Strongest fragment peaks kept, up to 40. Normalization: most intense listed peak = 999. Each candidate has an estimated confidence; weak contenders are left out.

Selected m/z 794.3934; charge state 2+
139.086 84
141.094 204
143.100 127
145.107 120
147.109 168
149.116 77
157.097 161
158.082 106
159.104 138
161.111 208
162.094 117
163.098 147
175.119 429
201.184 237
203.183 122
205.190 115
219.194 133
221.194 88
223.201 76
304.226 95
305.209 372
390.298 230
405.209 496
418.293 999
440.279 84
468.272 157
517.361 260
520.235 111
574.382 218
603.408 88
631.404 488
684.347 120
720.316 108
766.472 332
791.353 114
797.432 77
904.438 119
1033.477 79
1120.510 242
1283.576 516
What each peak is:
m/z 175.119: y1+
m/z 405.209: y3+
m/z 440.279: a1+
m/z 468.272: b1+
m/z 520.235: y4+
m/z 684.347: b3+
m/z 720.316: y6+
m/z 791.353: y7+
m/z 797.432: b4+
m/z 904.438: y8+
m/z 1033.477: y9+
m/z 1120.510: y10+
Best match: (+304.21)-YSELAAEDTER
ID confidence: 0.99
Modifications: an iTRAQ 8-plex tag on the N-terminus
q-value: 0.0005
Protein: HMG box domain-containing protein (PHATRDRAFT_50240, B7GDF0)
Location: 107-117
Taxon: Phaeodactylum tricornutum

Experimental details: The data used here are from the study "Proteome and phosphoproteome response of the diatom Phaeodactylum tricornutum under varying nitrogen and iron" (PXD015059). Origin (species): Phaeodactylum tricornutum. Experimental condition: material: cells. The sample was digested using trypsin. Which instrument? LTQ Orbitrap Velos.